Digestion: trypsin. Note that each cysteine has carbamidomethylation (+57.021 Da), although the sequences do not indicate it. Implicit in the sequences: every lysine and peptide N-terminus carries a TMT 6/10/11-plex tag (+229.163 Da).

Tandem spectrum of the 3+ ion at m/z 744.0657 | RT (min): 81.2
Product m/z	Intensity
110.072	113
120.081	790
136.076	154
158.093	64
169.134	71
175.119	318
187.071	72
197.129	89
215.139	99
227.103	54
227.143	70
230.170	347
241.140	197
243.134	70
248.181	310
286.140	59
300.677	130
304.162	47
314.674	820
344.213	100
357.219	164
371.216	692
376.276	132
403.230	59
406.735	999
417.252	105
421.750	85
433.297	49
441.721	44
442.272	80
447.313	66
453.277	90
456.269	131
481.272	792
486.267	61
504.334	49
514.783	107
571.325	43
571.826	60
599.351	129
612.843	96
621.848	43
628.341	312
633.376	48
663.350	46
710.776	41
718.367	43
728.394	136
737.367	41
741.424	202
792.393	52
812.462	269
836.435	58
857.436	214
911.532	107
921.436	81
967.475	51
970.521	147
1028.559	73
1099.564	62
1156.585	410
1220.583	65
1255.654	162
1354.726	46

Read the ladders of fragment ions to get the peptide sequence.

Converting the precursor at m/z 744.0657 (3+) to neutral mass gives 2229.175 Da.

y ions: C-terminus first, starting mass water plus a proton (19.018):
y1 175.119: +156.101 = R
y2 304.162: +129.043 = E
y3 403.230: +99.068 = V
y5 663.350: +260.120 = a gap, perhaps L/I + M(+15.99), or P + Y
y6 792.393: +129.043 = E
y7 921.436: +129.043 = E
y? 1220.583: +299.147 = a gap, perhaps L/I + W
Intact peptide (MH+) less the final y ion: 1009.60 = an unread stretch

With a proton (1.007) as the starting point, the b ladder from the N-terminus reads:
b1 344.213: +343.206 = N with the terminal +229.16
b2 481.272: +137.059 = H
b3 628.341: +147.069 = F
b4 741.424: +113.083 = L/I
b5 812.462: +71.038 = A
b6 911.532: +99.070 = V

Given the precursor mass, the b ion at 911.532 and the y ion at 1220.583 break bonds that are 99.07 apart: V

Sequence with mass gaps: NHFLAVV[299.147 Da]EE[260.120 Da]VER. Any L could be I.

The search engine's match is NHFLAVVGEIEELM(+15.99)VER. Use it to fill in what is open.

Gap 299.147 -> GEI (299.148)
Gap 260.120 -> LM(+15.99) (260.119)
The peptide's calculated mass is 2229.167 Da.

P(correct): 99%
Explained peaks:
y1+ 175.119
y2+ 304.162
y3+ 403.230
y5+ 663.350
y6+ 792.393
y7+ 921.436
y10+ 1220.583
b1+ 344.213
b2+ 481.272
b2++ 241.140
b3+ 628.341
b3++ 314.674
b4+ 741.424
b4++ 371.216
b5+ 812.462
b5++ 406.735
b6+ 911.532
b6++ 456.269
y1-NH3+ 158.093
y4-CH4SO+ 486.267
y5-CH4SO+ 599.351
y6-CH4SO+ 728.394
y7-CH4SO+ 857.436
y8-CH4SO+ 970.521
y9-CH4SO+ 1099.564
y10-CH4SO+ 1156.585
y11-CH4SO+ 1255.654
y12-CH4SO+ 1354.726
a2+ 453.277
internal GE 187.071
internal EI-CO 215.139
internal EI 243.134
internal VGE 286.140
imm(H) 110.072
imm(F) 120.081
tag ion 230.170